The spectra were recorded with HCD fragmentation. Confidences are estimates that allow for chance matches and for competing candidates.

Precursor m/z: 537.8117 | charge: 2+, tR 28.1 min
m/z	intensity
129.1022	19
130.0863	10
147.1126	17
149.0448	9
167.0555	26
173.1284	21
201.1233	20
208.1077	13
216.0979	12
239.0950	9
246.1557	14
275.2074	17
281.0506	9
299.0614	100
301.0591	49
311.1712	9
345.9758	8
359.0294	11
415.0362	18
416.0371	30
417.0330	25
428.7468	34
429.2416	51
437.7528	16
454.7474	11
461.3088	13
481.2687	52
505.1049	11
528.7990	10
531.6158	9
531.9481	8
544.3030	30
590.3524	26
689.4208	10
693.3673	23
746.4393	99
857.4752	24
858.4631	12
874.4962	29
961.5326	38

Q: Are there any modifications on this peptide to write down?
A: No, there is none to report.

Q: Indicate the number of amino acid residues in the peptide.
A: The peptide has 10 residues.

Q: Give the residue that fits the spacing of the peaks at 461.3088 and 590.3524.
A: The peaks are 129.0436 apart, matching glutamate (E) with residue mass 129.0426.

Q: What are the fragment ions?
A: 147.1126 -> y1 +K | 275.2074 -> y2 +K | 461.3088 -> y4 +SV | 590.3524 -> y5 +E | 689.4208 -> y6 +V | 746.4393 -> y7 +G | 874.4962 -> y8 +Q | 437.7528 -> y8++ | 961.5326 -> y9 +S | 481.2687 -> y9++ | 201.1233 -> b2 +LS | 129.1022 -> y1-H2O | 130.0863 -> y1-NH3 | 857.4752 -> y8-NH3 | 428.7468 -> y8-H2O++ | 429.2416 -> y8-NH3++ | 311.1712 -> b3-H2O | 173.1284 -> a2 | 216.0979 -> int. SQ

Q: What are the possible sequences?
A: LSQGVESVKK
ID confidence: 0.99
Other contenders: none